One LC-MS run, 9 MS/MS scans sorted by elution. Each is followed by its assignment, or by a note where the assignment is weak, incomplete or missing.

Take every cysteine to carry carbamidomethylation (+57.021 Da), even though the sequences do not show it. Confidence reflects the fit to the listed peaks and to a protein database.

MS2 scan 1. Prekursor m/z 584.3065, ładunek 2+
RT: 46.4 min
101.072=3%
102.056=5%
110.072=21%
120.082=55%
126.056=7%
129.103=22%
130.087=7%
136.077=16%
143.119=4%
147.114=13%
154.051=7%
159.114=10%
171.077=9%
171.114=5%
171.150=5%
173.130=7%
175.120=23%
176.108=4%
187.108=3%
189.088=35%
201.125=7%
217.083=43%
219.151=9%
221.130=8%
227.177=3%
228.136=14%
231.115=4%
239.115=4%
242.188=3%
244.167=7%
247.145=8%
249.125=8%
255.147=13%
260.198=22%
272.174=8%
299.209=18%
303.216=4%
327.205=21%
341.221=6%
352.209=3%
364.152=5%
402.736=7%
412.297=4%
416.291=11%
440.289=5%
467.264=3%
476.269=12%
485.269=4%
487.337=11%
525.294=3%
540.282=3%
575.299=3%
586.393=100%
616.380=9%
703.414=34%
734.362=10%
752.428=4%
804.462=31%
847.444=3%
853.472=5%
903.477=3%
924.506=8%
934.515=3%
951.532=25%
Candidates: {"SEFTSEAIKR": 0.99}
Mods: none
Matched peaks: 102.06 is E immonium | 120.08 is F immonium | 175.12 is y1 | 189.09 is a2 | 217.08 is b2 | 221.13 is int FT-CO | 231.12 is int FT-H2O | 242.19 is int IK | 249.13 is int FT | 303.22 is y2 | 352.21 is y6^2 | 364.15 is b3 | 402.74 is y7^2 | 467.26 is y8-H2O^2 | 476.27 is y8^2 | 487.34 is y4 | 575.30 is parent-H2O^2 | 616.38 is y5 | 703.41 is y6 | 804.46 is y7 | 951.53 is y8

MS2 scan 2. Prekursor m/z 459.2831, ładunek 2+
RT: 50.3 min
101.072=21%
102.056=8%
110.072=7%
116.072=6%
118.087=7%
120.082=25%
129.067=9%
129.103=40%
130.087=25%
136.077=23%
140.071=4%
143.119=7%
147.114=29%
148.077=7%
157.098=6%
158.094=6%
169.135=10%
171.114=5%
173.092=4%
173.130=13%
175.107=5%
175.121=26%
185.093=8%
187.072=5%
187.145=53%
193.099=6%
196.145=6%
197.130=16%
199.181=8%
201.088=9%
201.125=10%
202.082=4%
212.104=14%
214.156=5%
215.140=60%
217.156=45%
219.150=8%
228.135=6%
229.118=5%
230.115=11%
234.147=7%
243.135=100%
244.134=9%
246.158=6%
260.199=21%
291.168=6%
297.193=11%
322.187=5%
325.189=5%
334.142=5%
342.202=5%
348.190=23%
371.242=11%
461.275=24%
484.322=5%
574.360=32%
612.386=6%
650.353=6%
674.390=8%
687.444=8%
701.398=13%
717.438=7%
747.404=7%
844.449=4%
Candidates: {"GATILLGGSK via the M+1 peak": 0.99}
Mods: none
Matched peaks: 101.07 is a2 | 129.07 is b2 | 129.10 is y1-H2O | 130.09 is y1-NH3 | 147.11 is y1 | 202.08 is int GGS | 212.10 is b3-H2O | 228.14 is int LGG | 230.12 is b3 | 234.15 is y2 | 291.17 is y3 | 325.19 is b4-H2O | 348.19 is y4 | 461.28 is y5 | 574.36 is y6 | 687.44 is y7

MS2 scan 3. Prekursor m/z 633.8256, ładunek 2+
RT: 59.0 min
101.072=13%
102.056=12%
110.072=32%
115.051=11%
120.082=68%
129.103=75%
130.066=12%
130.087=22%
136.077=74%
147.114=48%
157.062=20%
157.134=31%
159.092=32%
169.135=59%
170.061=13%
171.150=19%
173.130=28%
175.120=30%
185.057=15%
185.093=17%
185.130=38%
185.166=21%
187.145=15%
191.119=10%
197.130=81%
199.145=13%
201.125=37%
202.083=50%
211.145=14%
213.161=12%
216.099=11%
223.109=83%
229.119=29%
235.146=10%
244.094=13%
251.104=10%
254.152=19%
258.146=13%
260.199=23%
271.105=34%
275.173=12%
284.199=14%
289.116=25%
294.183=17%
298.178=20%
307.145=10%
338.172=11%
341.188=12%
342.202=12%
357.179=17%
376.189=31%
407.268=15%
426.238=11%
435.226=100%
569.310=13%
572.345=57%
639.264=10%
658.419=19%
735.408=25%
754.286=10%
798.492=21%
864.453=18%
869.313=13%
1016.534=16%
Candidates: {"SNSLEYPSLQK via the M+1 peak": 0.99}
Mods: none
Matched peaks: 101.07 is Q immonium | 102.06 is E immonium | 129.10 is y1-H2O | 130.09 is y1-NH3 | 136.08 is Y immonium | 147.11 is y1 | 185.06 is b2-NH3 | 202.08 is b2 | 258.15 is y2-NH3 | 271.11 is b3-H2O | 275.17 is y2 | 289.12 is b3 | 298.18 is int PSL | 426.24 is int PSLQ | 572.35 is y5 | 735.41 is y6 | 864.45 is y7

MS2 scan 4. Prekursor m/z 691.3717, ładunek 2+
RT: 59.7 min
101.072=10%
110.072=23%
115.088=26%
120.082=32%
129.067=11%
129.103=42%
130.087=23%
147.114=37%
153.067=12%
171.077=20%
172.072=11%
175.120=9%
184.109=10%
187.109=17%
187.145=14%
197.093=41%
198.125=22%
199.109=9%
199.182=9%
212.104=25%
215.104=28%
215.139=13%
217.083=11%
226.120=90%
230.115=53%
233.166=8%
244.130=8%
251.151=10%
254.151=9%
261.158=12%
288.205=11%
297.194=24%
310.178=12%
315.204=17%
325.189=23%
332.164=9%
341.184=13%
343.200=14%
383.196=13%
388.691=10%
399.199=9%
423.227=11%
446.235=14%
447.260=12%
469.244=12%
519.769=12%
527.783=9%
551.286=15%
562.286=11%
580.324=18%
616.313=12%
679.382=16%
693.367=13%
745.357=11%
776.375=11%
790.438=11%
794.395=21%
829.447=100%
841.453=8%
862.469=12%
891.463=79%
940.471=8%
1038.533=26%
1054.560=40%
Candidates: {"AGTLFPDKQFEK via the M+1 peak": 0.90}
Mods: none
Matched peaks: 101.07 is a2 | 120.08 is F immonium | 129.07 is b2 | 129.10 is y1-H2O | 130.09 is y1-NH3 | 147.11 is y1 | 212.10 is b3-H2O | 230.12 is b3 | 315.20 is a4 | 325.19 is b4-H2O | 341.18 is int PDK | 343.20 is b4 | 423.23 is y3 | 446.24 is y7^2 | 469.24 is int PDKQ | 519.77 is y8^2 | 551.29 is y4 | 616.31 is int PDKQF | 679.38 is y5 | 745.36 is int PDKQFE | 891.46 is y7 | 1038.53 is y8

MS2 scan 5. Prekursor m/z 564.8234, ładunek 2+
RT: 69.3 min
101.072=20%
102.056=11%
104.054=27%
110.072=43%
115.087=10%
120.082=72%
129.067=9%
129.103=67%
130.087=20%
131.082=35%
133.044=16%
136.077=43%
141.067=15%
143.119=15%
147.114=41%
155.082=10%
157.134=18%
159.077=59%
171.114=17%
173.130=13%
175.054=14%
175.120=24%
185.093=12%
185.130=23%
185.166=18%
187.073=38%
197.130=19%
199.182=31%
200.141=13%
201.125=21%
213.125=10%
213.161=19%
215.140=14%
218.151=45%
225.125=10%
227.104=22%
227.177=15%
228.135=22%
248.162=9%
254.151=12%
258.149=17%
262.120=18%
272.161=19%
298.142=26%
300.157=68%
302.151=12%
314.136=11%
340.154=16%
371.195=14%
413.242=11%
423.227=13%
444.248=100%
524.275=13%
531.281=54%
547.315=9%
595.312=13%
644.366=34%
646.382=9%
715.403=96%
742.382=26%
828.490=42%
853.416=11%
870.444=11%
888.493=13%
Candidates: {"ADIIALSPEAK via the M+1 peak": 0.99}
Mods: none
Matched peaks: 102.06 is E immonium | 129.10 is y1-H2O | 130.09 is y1-NH3 | 147.11 is y1 | 157.13 is int IA-CO | 159.08 is a2 | 185.09 is int SP | 185.13 is int IA | 187.07 is b2 | 199.18 is int II-CO | 200.14 is y2-H2O | 201.13 is y2-NH3 | 218.15 is y2 | 227.10 is int PE | 227.18 is int II | 272.16 is a3 | 298.14 is int PEA | 300.16 is b3 | 314.14 is int SPE | 413.24 is b4 | 444.25 is y4 | 531.28 is y5 | 644.37 is y6 | 715.40 is y7 | 828.49 is y8

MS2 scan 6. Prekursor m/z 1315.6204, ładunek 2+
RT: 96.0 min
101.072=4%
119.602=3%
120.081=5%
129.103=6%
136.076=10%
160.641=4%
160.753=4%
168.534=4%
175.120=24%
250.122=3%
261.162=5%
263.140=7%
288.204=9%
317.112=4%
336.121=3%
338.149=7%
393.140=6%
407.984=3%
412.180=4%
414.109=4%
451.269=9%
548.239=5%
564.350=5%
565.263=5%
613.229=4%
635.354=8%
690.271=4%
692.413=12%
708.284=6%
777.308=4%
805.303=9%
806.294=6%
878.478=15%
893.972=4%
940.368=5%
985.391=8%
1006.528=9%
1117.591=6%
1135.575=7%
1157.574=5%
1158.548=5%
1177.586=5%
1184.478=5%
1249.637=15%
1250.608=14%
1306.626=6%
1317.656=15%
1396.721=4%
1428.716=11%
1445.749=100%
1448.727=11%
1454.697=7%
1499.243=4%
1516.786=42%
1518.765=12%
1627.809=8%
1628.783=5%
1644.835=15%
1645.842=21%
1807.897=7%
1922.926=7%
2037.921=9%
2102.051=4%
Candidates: {"LGSDGYDNYQAPVNEQGEQLYLR via the M+1 peak": 0.99}
Mods: none
Matched peaks: 101.07 is Q immonium | 136.08 is Y immonium | 175.12 is y1 | 288.20 is y2 | 317.11 is int GSDG | 336.12 is int DGY | 393.14 is int YDN | 412.18 is b5-H2O | 451.27 is y3 | 564.35 is y4 | 690.27 is b7-H2O | 692.41 is y5 | 708.28 is b7 | 805.30 is b8-NH3 | 878.48 is y7 | 985.39 is b9 | 1006.53 is y8 | 1135.58 is y9 | 1184.48 is b11 | 1249.64 is y10 | 1428.72 is y12-NH3 | 1445.75 is y12 | 1516.79 is y13 | 1627.81 is y14-NH3 | 1644.84 is y14 | 1645.84 is y14 13C | 1807.90 is y15

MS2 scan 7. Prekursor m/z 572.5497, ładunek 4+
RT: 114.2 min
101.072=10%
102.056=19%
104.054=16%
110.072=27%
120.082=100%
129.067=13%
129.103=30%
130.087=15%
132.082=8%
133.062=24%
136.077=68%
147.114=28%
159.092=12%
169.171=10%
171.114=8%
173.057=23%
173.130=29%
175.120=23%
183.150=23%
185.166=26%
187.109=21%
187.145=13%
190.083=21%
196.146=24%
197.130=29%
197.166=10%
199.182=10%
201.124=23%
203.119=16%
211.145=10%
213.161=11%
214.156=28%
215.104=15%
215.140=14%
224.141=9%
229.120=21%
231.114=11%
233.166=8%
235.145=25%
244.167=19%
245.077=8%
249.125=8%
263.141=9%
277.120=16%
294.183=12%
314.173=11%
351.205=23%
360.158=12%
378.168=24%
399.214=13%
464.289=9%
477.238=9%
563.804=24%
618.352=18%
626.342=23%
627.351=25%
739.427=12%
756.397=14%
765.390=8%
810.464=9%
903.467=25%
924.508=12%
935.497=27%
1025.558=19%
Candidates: {"VYDVVDEAGTPLTNAINLSHR via the M+3 peak": 0.99}
Mods: none
Matched peaks: 102.06 is E immonium | 110.07 is H immonium | 136.08 is Y immonium | 175.12 is y1 | 235.15 is a2 | 263.14 is b2 | 314.17 is int DVV | 360.16 is b3-H2O | 378.17 is b3 | 399.21 is y3 | 477.24 is b4 | 618.35 is y11^2 | 626.34 is y5 | 627.35 is y5 13C | 739.43 is y6 | 810.46 is y7 | 924.51 is y8 | 1025.56 is y9

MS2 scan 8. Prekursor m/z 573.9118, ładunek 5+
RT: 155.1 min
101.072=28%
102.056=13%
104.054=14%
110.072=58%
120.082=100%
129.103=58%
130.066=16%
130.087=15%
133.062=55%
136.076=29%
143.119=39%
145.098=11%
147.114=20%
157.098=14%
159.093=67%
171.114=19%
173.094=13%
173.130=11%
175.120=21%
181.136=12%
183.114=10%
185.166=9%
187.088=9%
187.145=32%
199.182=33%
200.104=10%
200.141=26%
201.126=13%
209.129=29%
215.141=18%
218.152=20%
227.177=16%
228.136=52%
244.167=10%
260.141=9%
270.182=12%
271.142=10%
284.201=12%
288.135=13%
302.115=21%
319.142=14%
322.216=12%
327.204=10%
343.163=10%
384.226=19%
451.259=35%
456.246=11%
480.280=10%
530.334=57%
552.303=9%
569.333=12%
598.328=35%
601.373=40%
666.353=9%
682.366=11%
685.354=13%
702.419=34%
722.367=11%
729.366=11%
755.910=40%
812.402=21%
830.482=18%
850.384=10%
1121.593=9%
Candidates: {"LLGIGDIQGLIEHVQSLNLHQDEGHK via the M+2 peak": 0.85, "another sequence or form": 0.15}
Mods: none
Matched peaks: 101.07 is Q immonium | 102.06 is E immonium | 110.07 is H immonium | 129.10 is y1-H2O | 130.09 is y1-NH3 | 147.11 is y1 | 199.18 is a2 | 227.18 is b2 | 284.20 is b3 | 569.33 is b6 | 666.35 is y17^3 | 685.35 is y18^3 | 812.40 is y14-H2O^2 | 850.38 is y7

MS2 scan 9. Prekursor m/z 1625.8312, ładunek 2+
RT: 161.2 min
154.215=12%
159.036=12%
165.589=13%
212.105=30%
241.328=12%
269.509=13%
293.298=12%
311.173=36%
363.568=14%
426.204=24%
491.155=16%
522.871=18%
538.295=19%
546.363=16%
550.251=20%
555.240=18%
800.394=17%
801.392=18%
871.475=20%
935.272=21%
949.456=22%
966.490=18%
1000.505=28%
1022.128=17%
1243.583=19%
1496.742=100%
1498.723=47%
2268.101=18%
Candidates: {"LNPNVDELALFDVVNVPGVGADLSHINSDSK via the M+2 peak": 0.40, "LNPNVDELALFDVVN(+0.98)VPGVGADLSHINSDSK via the M+1 peak": 0.20, "another sequence or form": 0.40}
Matched peaks for the leading candidate: 311.17 is int PNV | 538.30 is b5 | 550.25 is y5 | 555.24 is int PNVDE | 800.39 is y7 | 801.39 is y7 13C | 949.46 is b9-NH3 | 966.49 is b9 | 1000.51 is y9 | 1243.58 is y12 | 1496.74 is y15

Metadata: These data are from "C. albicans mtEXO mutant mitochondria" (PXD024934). Sample origin: Candida albicans. Conditions of this sample: material: isolated mitochondria; extract: FASP trypsin digest. The proteins underwent trypsin digestion. The instrument was LTQ Orbitrap Elite, and the fragmentation method was HCD.